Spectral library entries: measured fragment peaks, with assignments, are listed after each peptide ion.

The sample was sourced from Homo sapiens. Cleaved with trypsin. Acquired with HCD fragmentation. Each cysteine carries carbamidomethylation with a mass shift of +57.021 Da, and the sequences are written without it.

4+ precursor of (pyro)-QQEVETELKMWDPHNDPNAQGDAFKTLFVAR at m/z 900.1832
-----
120.080   10 [imm. F]
129.066   6
129.102   60
159.091   6 [imm. W]
166.061   15
175.119   17 [y1]
183.113   6
195.076   5
201.123   10 [internal EV-CO]
207.124   10 [internal PH-CO]
212.103   15 [a2]
213.086   5 [internal DP]
229.119   10 [internal EV]
231.096   7 [internal ET]
235.119   46 [internal PH]
240.098   60 [b2]
242.186   8 [internal LK]
246.155   9 [y2]
252.109   6 [internal HN]
276.170   10 [internal FK]
283.140   11 [internal PNA]
330.165   6 [internal VET]
341.145   13 [a3]
345.224   13 [y3]
349.124   5
349.161   7 [internal PHN]
352.113   10 [b3-NH3]
358.161   6 [internal EVE]
360.140   12 [internal ETE]
367.137   15 [internal HND]
369.140   100 [b3]
405.176   6
417.763   17 [y7++]
433.154   6 [internal MWD]
440.213   25 [a4]
446.177   6
464.188   45 [internal DPHN]
468.209   53 [b4]
492.293   30 [y4]
523.717   7
526.817   13 [y9++]
545.268   6
561.248   21 [internal KMWD]
583.246   9 [internal PNAQGD]
597.250   29 [b5]
605.377   32 [y5]
667.669   32 [y18+++]
670.998   11
671.330   16
674.332   7
675.285   8 [internal PHNDPN]
677.372   7
680.291   14 [b6-H2O]
694.018   6
694.348   15
698.299   6 [b6]
700.020   47 [y19+++]
706.425   86 [y6]
712.387   11 [y13++]
731.367   6
746.322   11
769.410   6 [y14++]
802.407   10
809.332   19 [b7-H2O]
809.422   7 [y15-NH3++]
817.936   52 [y15++]
818.436   65 [y15++ 13C]
834.519   42 [y7]
875.449   13 [y16++]
887.102   7
904.427   10
923.962   6 [y17-NH3++]
924.962   7
932.468   21 [y17++]
932.970   28 [y17++ 13C]
981.589   24 [y8]
992.994   7
1001.002   10 [y18++]
1001.162   6 [y26+++]
1015.457   7
1033.470   10
1041.017   11 [y19-NH3++]
1044.513   5
1046.426   12
1049.526   34 [y19++]
1052.626   25 [y9]
1107.542   7
1167.658   8 [y10]
1199.560   12 [b10]
1200.576   13
1224.671   33 [y11]
1242.565   7
1264.535   8 [b22-H2O++]
1266.107   8
1352.735   11 [y12]
1482.677   7
1500.664   38 [b12]
1617.852   7
1634.859   14 [y15]
1635.862   15 [y15 13C]
-----
Reliability: 99%